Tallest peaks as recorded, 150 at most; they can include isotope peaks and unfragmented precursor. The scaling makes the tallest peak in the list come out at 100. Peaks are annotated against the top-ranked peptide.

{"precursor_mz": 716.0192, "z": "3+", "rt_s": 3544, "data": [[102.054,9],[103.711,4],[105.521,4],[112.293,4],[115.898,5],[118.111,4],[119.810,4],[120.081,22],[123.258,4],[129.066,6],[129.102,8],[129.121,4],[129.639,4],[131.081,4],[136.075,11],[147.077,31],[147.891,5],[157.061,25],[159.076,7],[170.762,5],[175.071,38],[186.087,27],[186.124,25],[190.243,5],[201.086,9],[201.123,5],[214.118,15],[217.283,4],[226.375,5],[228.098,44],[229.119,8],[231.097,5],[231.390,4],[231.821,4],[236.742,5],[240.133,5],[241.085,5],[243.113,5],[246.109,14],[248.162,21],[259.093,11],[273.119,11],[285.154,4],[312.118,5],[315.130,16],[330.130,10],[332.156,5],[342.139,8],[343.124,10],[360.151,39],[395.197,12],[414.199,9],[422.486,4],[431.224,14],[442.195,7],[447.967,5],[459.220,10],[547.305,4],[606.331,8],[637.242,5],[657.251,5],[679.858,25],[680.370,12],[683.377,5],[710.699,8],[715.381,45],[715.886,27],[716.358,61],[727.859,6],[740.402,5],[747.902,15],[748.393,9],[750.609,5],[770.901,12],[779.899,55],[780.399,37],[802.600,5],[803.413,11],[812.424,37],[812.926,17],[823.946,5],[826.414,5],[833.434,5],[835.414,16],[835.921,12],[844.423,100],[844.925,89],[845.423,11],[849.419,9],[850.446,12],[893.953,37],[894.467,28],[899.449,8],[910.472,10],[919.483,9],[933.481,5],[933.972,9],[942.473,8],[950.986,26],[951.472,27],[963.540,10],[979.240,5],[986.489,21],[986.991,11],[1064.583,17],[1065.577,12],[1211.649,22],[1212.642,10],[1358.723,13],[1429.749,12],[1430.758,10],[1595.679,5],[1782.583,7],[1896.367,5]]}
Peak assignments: y14^2 (844.423), y14^2 isotope (844.925), y13^2 (779.899), b3-18 (228.098), b4 (360.151), b2 (175.071), y13^2 isotope (780.399), y14-64^2 (812.424), y15^2 (893.953), a2 (147.077), int. AN (186.087), y16^2 (950.986), y11^2 (679.858), b2-18 (157.061), int. NV-28 (186.124), imm F (120.081), y10 (1211.649), y2 (248.162), y17^2 (986.489), y14-64^2 isotope (812.926), y9 (1064.583), y14-18^2 (835.414), int. NV (214.118), y13-64^2 (747.902), b3 (246.109), a5 (431.224), y11 (1358.723), y7 (850.446), y13-18^2 (770.901), y14-18^2 isotope (835.921), y12 (1429.749), y3 (395.197), y14^2 2nd isotope (845.423), int. SAN (273.119), y17^2 isotope (986.991), int. EE (259.093), y10 isotope (1212.642), int. EEA (330.130), y8 (963.540), b5 (459.220), b4-17 (343.124), y12 isotope (1430.758), int. EA (201.086), imm E (102.054), int. ANVE (414.199), y10^2 (606.331), y1-18 (129.102), y16-17^2 (942.473), int. VE (229.119), b4-18 (342.139), int. SA (159.076), b5-17 (442.195), int. EE-28 (231.097), int. EE-18 (241.085), a4 (332.156), y7-17 (833.434), int. EEA-18 (312.118), int. VE-28 (201.123), int. SA-28 (131.081), int. ANV (285.154)
Sequences that fit:
1) SSANVEEAFFTLARDIM(+15.99)TK (99%)
Chemical formula: C93H148N24O32S
Cleavages seen: 13 of 18
Protein: Ras-related protein Rab-8B (RAB8B, Q92930)
Location: 154-172
Observed mass: 2145.036 Da

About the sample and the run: Source species: Homo sapiens. Proteolytic enzyme: trypsin. Dissociation method: HCD.